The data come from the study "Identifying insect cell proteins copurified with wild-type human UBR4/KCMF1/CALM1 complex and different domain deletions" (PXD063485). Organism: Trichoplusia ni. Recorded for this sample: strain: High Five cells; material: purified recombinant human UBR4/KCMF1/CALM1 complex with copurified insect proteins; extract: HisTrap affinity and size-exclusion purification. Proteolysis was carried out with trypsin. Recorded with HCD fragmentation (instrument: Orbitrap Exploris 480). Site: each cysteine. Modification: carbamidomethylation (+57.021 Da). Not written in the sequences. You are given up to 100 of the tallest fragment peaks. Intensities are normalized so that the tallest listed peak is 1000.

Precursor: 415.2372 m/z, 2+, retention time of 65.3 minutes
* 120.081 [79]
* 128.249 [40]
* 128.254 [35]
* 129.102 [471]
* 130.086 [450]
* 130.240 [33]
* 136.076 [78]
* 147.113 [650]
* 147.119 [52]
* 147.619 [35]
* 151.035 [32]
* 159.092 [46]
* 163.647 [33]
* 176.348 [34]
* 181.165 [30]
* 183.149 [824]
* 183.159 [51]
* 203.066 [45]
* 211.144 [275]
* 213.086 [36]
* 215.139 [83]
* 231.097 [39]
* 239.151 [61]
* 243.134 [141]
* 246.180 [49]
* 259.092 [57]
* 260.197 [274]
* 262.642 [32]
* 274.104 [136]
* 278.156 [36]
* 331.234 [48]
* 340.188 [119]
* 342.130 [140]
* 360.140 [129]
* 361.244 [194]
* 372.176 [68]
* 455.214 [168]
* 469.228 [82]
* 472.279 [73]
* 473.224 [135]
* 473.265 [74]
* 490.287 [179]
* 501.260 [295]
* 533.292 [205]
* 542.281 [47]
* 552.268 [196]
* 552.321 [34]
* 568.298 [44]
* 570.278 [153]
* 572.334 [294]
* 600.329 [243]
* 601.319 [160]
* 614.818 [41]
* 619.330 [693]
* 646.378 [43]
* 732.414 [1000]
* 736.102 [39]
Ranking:
1. PLEETIK (confidence 50%)
2. PIEETLK (confidence 50%)
The sequence fits with Ile and with Leu.
Peak identities (best match): y1 (147.11), y2 (260.20), y3 (361.24), y4 (490.29), y5 (619.33), y6 (732.41), b2 (211.14), b3 (340.19), b4 (469.23), b5 (570.28), y1-18 (129.10), y1-17 (130.09), y4-18 (472.28), y4-17 (473.27), y5-18 (601.32), b5-18 (552.27), a2 (183.15), a5 (542.28), int(ET-18) (213.09), int(TI) (215.14), int(ET) (231.10), int(LE) (243.13), int(EE) (259.09), int(EET-18) (342.13), int(EET) (360.14), int(LEE) (372.18), int(LEET) (473.22)